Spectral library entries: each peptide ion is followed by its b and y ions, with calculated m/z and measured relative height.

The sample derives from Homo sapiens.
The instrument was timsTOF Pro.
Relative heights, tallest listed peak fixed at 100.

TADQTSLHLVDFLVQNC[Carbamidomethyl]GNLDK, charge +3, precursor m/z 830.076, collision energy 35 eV
288.119:42% b3 | 474.714:47% y8++ | 484.246:37% b9++ | 489.267:33% y4 | 533.780:18% b10++ |
546.288:28% y5 | 591.293:27% b11++ | 654.324:40% y11++ | 664.828:100% b12++ | 706.319:96% y6 |
721.370:29% b13++ | 770.904:54% b14++ | 817.914:10% y14++ | 820.362:51% y7 | 854.400:35% b8 |
948.420:53% y8 | 971.970:35% b17++ | 1000.481:27% b18++ | 1047.489:11% y9 | 1066.553:22% b10 |
1101.055:61% y19++ | 1158.568:27% y20++ | 1328.648:22% b12 | 1441.732:23% b13

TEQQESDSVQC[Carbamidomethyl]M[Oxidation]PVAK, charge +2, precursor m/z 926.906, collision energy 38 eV
218.150:100% y2 | 414.271:57% y4 | 487.215:54% b4 | 561.307:92% y5 | 616.257:83% b5 |
721.337:71% y6 | 818.316:94% b7 | 849.396:47% y7 | 905.348:29% b8 | 948.464:76% y8 |
1035.496:48% y9 | 1237.555:56% y11 | 1366.598:19% y12

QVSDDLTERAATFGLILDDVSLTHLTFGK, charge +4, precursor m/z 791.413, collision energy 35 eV
452.250:32% y4 | 458.766:82% y8++ | 502.282:100% y9++ | 558.270:69% b10++ | 565.334:32% y5 |
609.330:17% y11++ | 644.312:57% b12++ | 658.304:53% b6 | 666.843:36% y12++ | 702.393:32% y6 |
723.385:85% y13++ | 746.357:65% b14++ | 779.927:62% y14++ | 802.899:70% b15++ | 803.441:64% y7 |
836.469:53% y15++ | 859.441:59% b16++ | 864.980:73% y16++ | 938.514:80% y17++ | 989.038:57% y18++ |
1003.557:28% y9 | 1102.625:23% y10 | 1115.533:39% b10 | 1332.679:26% y12

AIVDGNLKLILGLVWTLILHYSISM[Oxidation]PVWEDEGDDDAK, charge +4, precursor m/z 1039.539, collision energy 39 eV
333.177:54% y3 | 399.224:35% b4 | 563.231:62% y5 | 590.225:88% y10++ | 604.374:81% b12++ |
620.252:61% y6 | 660.916:92% b13++ | 683.372:58% b7 | 688.286:100% y12++ | 749.295:52% y7 |
761.804:50% y13++ | 803.490:8% b15++ | 811.467:62% b8 | 854.014:62% b16++ | 861.862:81% y15++ |
864.322:50% y8 | 924.551:33% b9 | 967.098:75% b18++ | 993.364:61% y9 | 1023.640:66% b19++ |
1150.719:50% b11 | 1179.444:60% y10 | 1207.741:9% b12 | 1217.217:20% b22++ | 1225.065:42% y21++ |
1273.759:76% b23++ | 1317.275:84% b24++ | 1320.825:35% b13 | 1375.565:47% y12 | 1390.793:54% b25++

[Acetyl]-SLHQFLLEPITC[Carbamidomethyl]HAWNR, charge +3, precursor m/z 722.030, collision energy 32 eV
289.162:41% y2 | 342.172:42% y5++ | 380.193:36% b3 | 422.188:38% y6++ | 441.248:32% b7++ |
472.711:35% y7++ | 475.241:18% y3 | 505.769:16% b8++ | 508.251:36% b4 | 529.253:33% y8++ |
546.278:42% y4 | 554.295:37% b9++ | 577.780:100% y9++ | 642.301:28% y10++ | 655.320:20% b5 |
661.361:22% b11++ | 683.337:18% y5 | 698.843:25% y11++ | 755.385:32% y12++ | 768.404:61% b6 |
809.906:43% b13++ | 828.919:21% y13++ | 843.368:6% y6 | 845.424:18% b14++ | 881.488:24% b7 |
892.949:24% y14++ | 944.416:37% y7 | 961.478:16% y15++ | 1010.531:32% b8 | 1057.500:9% y8 |
1154.552:38% y9 | 1220.667:15% b10 | 1283.595:23% y10

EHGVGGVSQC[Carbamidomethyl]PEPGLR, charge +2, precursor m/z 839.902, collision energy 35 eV
324.130:76% b3 | 423.199:84% b4 | 442.277:100% y4 | 537.242:57% b6 | 1256.605:74% y12

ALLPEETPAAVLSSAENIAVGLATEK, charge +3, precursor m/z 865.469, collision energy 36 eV
448.240:19% y4 | 618.346:100% y6 | 788.451:35% y8 | 1092.594:82% b11

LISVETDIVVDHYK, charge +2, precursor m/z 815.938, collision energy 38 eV
227.175:53% b2 | 310.176:34% y2 | 314.207:100% b3 | 413.276:76% b4 | 447.235:59% y3 |
542.318:21% b5 | 562.262:32% y4 | 643.366:40% b6 | 661.330:48% y5 | 758.393:43% b7 |
760.399:89% y6 | 871.477:39% b8 | 873.483:68% y7 | 988.510:48% y8 | 1069.614:51% b10 |
1089.557:55% y9 | 1218.600:43% y10 | 1404.701:21% y12

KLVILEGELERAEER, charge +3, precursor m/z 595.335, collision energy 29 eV
242.186:17% b2 | 304.162:22% y2 | 341.255:33% b3 | 433.204:24% y3 | 451.738:23% y7++ |
454.339:18% b4 | 504.241:18% y4 | 516.259:2% y8++ | 544.770:28% y9++ | 567.423:7% b5 |
609.291:18% y10++ | 660.342:29% y5 | 665.833:100% y11++ | 722.376:43% y12++ | 740.922:20% b13++ |
771.910:35% y13++ | 828.452:4% y14++ | 882.529:10% b8

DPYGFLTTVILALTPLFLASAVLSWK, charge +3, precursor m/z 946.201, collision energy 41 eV
376.150:66% b3 | 420.224:54% y3 | 580.240:27% b5 | 632.377:16% y5 | 666.390:100% y12++ |
693.324:43% b6 | 703.414:50% y6 | 716.914:64% y13++ | 790.446:57% y7 | 794.372:56% b7 |
861.483:57% y8 | 994.488:17% b9 | 1107.572:76% b10 | 1121.635:40% y10 | 1291.693:33% b12 |
1331.772:52% y12 | 1404.777:57% b13

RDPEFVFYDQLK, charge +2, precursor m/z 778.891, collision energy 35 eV
388.255:69% y3 | 498.231:63% b4 | 645.299:49% b5 | 744.367:100% b6 | 813.414:68% y6 |
891.436:49% b7 | 1169.526:39% b9 | 1285.646:32% y10

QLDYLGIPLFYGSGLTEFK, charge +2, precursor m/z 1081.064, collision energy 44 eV
357.177:82% b3 | 520.240:82% b4 | 524.271:100% y4 | 633.324:84% b5 | 690.346:96% b6 |
803.430:68% b7 | 838.430:61% y8 | 1001.494:40% y9 | 1358.699:51% y12